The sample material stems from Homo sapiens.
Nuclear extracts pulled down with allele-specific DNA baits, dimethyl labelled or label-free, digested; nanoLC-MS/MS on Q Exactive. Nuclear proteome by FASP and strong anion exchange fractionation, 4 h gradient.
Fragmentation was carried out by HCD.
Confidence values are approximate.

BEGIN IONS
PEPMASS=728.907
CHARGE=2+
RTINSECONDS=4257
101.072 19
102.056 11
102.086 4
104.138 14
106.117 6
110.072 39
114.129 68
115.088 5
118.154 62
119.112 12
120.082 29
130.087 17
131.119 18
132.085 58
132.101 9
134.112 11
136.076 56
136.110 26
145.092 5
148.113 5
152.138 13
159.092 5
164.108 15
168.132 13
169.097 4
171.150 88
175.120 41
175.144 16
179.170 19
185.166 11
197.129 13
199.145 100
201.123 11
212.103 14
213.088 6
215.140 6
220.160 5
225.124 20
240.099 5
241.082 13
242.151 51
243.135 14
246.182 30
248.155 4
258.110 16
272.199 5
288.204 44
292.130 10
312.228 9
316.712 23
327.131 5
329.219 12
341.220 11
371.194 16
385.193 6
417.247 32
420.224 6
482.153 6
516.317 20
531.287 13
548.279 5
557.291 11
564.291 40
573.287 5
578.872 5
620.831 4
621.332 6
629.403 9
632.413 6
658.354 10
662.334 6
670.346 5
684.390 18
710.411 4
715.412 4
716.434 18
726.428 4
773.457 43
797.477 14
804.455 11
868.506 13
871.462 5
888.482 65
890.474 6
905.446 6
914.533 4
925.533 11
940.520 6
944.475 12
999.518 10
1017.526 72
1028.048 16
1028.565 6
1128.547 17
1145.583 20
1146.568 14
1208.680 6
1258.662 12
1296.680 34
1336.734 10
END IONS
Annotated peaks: 101.072 is Q immonium | 102.056 is E immonium | 171.150 is a2 | 175.120 is y1 | 199.145 is b2 | 288.204 is y2 | 312.228 is b3 | 341.220 is int. VIQ | 371.194 is int. IQE | 417.247 is y3 | 516.317 is y4 | 564.291 is y10-H2O^2 | 620.831 is y11-H2O^2 | 621.332 is y11-H2O^2 isotope | 629.403 is y5 | 716.434 is y6 | 773.457 is y7 | 871.462 is y8-NH3 | 888.482 is y8 | 999.518 is y9-H2O | 1017.526 is y9 | 1128.547 is y10-NH3 | 1145.583 is y10 | 1258.662 is y11
Hits:
1. VVIQEN[Deamidated]GSLVEIR (firm)
Molecular formula: C63H109N17O22 | Theoretical neutral mass: 1455.7933 Da | Explained intensity: 40% | Backbone bonds with an ion: 11 of 12 | Source protein: Large ribosomal subunit protein uL6 (RPL9, P32969) | Protein's organism: Homo sapiens | Precursor neutral mass: 1455.799 Da